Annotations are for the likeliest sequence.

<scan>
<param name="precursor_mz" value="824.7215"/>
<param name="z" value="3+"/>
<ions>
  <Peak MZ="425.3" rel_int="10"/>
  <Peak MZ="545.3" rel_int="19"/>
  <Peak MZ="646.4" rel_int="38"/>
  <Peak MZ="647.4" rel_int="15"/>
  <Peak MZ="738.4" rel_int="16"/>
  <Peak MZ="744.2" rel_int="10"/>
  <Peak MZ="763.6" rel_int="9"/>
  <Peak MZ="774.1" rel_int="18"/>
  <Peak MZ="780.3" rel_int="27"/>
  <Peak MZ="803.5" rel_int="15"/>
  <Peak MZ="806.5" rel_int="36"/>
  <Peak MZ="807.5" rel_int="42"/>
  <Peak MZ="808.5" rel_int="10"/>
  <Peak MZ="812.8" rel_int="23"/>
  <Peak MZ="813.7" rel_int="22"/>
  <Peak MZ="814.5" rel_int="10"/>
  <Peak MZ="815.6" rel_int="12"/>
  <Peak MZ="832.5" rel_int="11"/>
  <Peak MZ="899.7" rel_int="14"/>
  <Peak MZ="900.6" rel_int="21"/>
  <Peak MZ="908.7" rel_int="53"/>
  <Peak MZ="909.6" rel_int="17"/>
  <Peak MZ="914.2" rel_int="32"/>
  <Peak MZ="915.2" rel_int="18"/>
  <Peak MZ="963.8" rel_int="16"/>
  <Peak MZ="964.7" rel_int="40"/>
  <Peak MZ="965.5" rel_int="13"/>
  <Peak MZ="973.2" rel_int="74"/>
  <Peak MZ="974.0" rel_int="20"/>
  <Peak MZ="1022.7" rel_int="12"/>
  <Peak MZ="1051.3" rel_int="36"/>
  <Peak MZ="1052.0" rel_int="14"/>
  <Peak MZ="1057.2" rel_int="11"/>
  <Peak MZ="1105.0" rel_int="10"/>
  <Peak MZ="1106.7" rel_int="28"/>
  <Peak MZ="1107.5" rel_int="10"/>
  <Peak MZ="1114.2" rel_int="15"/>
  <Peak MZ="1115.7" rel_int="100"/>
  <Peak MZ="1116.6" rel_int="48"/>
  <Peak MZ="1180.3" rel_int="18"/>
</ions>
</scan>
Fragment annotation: {"545.3": "y5", "646.4": "y6", "647.4": "y6 isotope", "744.2": "y20(3+)", "763.6": "b14(2+)", "774.1": "y13(2+)", "832.5": "y7", "908.7": "y16(2+)", "914.2": "b16(2+)", "964.7": "b17(2+)", "973.2": "y17(2+)", "1022.7": "y18(2+)", "1051.3": "y19(2+)", "1057.2": "b19(2+)", "1105.0": "b20-18(2+)", "1106.7": "y20-18(2+)", "1114.2": "b20(2+)", "1115.7": "y20(2+)", "1180.3": "y21(2+)"}
Potential peptides:
1. IEEGVEGLVHVSEM[+15.9949]DWTNANAR (confidence 95%)
Chemical formula: C104H162N30O38S
Calculated monoisotopic mass: 2471.1387 Da
Mass error: +1.6 ppm
Matched intensity: 57%
Cleavages seen: 13 of 21
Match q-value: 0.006
Observed mass: 2471.143 Da
Stretches of unproven order: G7-V9, H10-M14, N18-A19, A21-R22

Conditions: The study covers Bathymodiolus thermophilus and Bathymodiolus azoricus. Conditions of this sample: material: gill tissue. Proteolysis was carried out with trypsin. The fragment scans are low resolution (about ±0.5 m/z).